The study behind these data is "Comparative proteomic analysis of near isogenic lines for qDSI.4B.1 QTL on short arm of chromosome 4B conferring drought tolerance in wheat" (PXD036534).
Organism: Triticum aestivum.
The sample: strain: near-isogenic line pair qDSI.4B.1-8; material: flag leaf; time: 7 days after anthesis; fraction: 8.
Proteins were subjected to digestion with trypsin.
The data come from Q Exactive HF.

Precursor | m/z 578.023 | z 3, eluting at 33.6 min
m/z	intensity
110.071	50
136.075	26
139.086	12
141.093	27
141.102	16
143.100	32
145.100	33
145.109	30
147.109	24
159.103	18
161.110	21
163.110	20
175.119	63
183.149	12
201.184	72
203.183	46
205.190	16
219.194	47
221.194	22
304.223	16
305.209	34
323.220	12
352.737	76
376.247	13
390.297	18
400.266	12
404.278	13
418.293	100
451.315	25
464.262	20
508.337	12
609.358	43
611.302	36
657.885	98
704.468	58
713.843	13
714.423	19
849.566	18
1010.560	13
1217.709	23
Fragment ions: 175.119 = y1+ +R, 704.468 = y3+ +PK[iTRAQ8plex], 352.737 = y3++, 1217.709 = y8+, 609.358 = y8++, 657.885 = y9++ +P, 418.293 = b1+ +[iTRAQ8plex]-L, 390.297 = a1+, 611.302 = internal-PPLSTD, 305.209 = cleaved tag
First choice: [iTRAQ8plex]-LPPLSTDPK[iTRAQ8plex]R, probability 0.90
Monoisotopic mass: 1731.0504 Da
Matched intensity: 44%
Cleavages seen: 4 of 9
Observed mass: 1731.047 Da
Order not shown by the fragments: P3-D7, P8-K9